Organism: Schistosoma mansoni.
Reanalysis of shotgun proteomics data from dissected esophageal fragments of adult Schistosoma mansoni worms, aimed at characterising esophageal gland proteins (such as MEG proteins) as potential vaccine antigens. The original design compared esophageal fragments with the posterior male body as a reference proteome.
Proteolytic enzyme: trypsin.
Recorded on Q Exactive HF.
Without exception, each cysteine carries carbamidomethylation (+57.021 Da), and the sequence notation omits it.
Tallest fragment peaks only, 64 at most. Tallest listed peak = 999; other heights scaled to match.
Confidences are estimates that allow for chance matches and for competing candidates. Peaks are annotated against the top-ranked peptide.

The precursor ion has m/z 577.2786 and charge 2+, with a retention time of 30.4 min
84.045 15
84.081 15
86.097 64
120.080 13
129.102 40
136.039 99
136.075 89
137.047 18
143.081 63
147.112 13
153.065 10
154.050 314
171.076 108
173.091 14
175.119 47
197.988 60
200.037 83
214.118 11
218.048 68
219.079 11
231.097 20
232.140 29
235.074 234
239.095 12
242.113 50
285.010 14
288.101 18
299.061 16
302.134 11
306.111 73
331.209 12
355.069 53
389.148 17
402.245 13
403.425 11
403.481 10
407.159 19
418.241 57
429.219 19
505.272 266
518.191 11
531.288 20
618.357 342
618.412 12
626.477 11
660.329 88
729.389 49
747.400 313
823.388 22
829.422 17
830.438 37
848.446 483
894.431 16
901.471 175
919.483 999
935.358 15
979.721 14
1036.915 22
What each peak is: y1 +R = 175.12; y2 +G = 232.14; y3 +V = 331.21; y4 +S = 418.24; y5 +S = 505.27; y6 +L = 618.36; y7 +E = 747.40; y8 +T = 848.45; y9 +A = 919.48; b2 +SM(+15.99) = 235.07; b3 +A = 306.11; b4 +T = 407.16; y7-H2O = 729.39; y8-H2O = 830.44; y9-H2O = 901.47; b2-CH4SO = 171.08; b3-CH4SO = 242.11; b3-H2O = 288.10; b4-H2O = 389.15; b5-H2O = 518.19; internal AT = 173.09; internal M(+15.99)A = 219.08; internal TE = 231.10; internal ATE = 302.13; imm(E-H2O) = 84.05; imm(L/I) = 86.10
What it could be:
  SM(+15.99)ATELSSVGR (prob. 99%)
Modified residues: oxidation on M2
Chemical formula: C45H80N14O19S
Monoisotopic mass: 1152.5445 Da
Precursor error: -1.6 ppm
Explained intensity: 73%
Cleavages seen: 9 of 10
Protein: Actin-related protein 2/3 complex subunit (A0A5K4F1Q8)
Organism: Schistosoma mansoni
Order taken from the database: S1-M2
Likely also present: EEAYEENIR (2+), giving y3 = 402.25; y4 = 531.29; y5 = 660.33; y6 = 823.39; y7 = 894.43